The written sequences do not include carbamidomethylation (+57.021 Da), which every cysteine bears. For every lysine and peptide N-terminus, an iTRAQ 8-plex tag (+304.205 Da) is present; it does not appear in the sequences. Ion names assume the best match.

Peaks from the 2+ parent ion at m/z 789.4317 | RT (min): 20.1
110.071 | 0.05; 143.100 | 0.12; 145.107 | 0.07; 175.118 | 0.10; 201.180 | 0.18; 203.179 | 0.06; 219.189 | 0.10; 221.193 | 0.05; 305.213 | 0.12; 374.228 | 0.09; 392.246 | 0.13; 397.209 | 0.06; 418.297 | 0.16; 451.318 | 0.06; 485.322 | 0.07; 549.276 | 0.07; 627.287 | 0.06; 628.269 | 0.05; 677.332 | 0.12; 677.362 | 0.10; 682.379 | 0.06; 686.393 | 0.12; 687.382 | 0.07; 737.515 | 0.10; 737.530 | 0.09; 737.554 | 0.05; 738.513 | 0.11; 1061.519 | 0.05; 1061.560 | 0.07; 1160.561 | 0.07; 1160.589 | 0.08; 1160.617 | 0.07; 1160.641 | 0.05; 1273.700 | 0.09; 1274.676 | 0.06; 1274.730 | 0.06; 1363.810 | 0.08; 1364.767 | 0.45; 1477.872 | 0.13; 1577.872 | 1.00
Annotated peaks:
  175.118 y1
  305.213 intact tag
  418.297 b1
  1061.519 y9
  1160.589 y10
  1577.872 parent
Rank 1: LVDETVNSQLR
Conf.: probable
Modified residues: only the fixed ones
Chemical formula: C60[13C]7H116N19[15N]O23
Monoisotopic mass: 1576.8727 Da
Error: -15.1 ppm
Bonds covered: 3 of 10
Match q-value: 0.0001
From protein: Eukaryotic translation initiation factor 3 subunit L (Ahy_A10g048141, A0A444X6U8)
Measured neutral mass: 1576.849 Da
Stretches of unproven order: D3-L10

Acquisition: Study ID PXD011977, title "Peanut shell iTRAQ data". Biological source: Arachis hypogaea. The sample: run type: fraction series; material: shell; extract: high-pH reversed-phase peptide fraction; itraq channels: mixed treatment conditions. Digestion was done with trypsin. Spectra from TripleTOF 5600.